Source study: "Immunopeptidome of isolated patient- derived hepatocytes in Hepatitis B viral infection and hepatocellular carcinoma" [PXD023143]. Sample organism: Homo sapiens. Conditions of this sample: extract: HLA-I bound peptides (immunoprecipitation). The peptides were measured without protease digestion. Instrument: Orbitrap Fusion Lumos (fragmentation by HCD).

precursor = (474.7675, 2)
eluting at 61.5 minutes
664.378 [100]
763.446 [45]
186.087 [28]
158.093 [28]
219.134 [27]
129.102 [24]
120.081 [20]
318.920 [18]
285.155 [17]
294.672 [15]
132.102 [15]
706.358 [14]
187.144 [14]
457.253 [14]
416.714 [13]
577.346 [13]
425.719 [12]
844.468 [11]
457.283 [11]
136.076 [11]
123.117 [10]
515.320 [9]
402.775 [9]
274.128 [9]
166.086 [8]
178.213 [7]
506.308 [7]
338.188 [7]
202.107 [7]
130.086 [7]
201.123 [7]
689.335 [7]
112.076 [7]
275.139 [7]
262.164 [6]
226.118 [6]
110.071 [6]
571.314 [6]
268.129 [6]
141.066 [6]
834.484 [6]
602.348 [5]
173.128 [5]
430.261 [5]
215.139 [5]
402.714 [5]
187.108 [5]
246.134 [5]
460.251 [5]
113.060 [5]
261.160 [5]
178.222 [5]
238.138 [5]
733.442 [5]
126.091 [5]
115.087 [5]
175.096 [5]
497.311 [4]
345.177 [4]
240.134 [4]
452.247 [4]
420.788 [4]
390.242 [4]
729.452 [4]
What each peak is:
imm F	120.081
y1	132.102
a2	158.093
b2	186.087
b3-NH3	268.129
b3	285.155
y4	506.308
y5	577.346
y6	664.378
y7	763.446
y8	834.484
First choice: NAVSAFRAL
Match confidence: almost certain
Alternative assignments: n/a
Molecular formula: C42H69N13O12; Theoretical neutral mass: 947.5189 Da; Error: +1.7 ppm; Bonds covered: 6 of 8; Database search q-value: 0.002; Organism: Homo sapiens; Precursor neutral mass: 947.520 Da; Order not shown by the fragments: F6-A8